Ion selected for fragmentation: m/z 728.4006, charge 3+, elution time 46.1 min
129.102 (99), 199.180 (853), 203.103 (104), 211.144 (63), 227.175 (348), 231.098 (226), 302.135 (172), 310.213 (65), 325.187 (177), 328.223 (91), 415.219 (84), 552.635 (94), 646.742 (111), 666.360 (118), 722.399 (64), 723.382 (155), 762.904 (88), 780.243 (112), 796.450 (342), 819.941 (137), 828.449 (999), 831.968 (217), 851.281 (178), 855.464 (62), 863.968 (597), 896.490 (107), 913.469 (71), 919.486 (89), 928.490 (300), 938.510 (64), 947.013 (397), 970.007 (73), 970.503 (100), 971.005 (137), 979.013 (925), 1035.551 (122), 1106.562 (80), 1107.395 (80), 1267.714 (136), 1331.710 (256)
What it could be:
1. LLTEAPLNPKANREKM(+15.99)TQI 0.90
Theoretical neutral mass: 2182.1780 Da
Precursor error: +0.9 ppm
Bond coverage: 8 of 18
Precursor neutral mass: 2182.180 Da
Order taken from the database: P6-L7, P9-K10, A11-I19
Assignments:
129.102 99 unknown
199.180 853 a2
203.103 104 int. TE-CO
211.144 63 int. PL
227.175 348 b2
231.098 226 int. TE
302.135 172 int. TEA
310.213 65 b3-H2O
325.187 177 int. PLN
328.223 91 b3
415.219 84 int. LTEA
552.635 94 unknown
646.742 111 unknown
666.360 118 y11(2+)
722.399 64 prec-H2O(3+)
723.382 155 y12(2+)
762.904 88 unknown
780.243 112 unknown
796.450 342 y14-CH4SO(2+)
819.941 137 y14-NH3(2+)
828.449 999 y14(2+)
831.968 217 y15-CH4SO(2+)
851.281 178 unknown
855.464 62 unknown
863.968 597 y15(2+)
896.490 107 y16-CH4SO(2+)
913.469 71 unknown
919.486 89 y16-H2O(2+)
928.490 300 y16(2+)
938.510 64 unknown
947.013 397 y17-CH4SO(2+)
970.007 73 y17-H2O(2+)
970.503 100 y17-NH3(2+)
971.005 137 y17-NH3(2+) isotope
979.013 925 y17(2+)
1035.551 122 y18(2+)
1106.562 80 y9
1107.395 80 unknown
1267.714 136 y11-CH4SO
1331.710 256 y11

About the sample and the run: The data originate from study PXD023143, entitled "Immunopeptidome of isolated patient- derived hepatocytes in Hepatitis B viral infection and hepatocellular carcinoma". Species sampled: Homo sapiens. Recorded for this sample: extract: HLA-I bound peptides (immunoprecipitation). Take into account that no protease digestion was applied to these peptides. These are HCD spectra acquired on Orbitrap Fusion Lumos.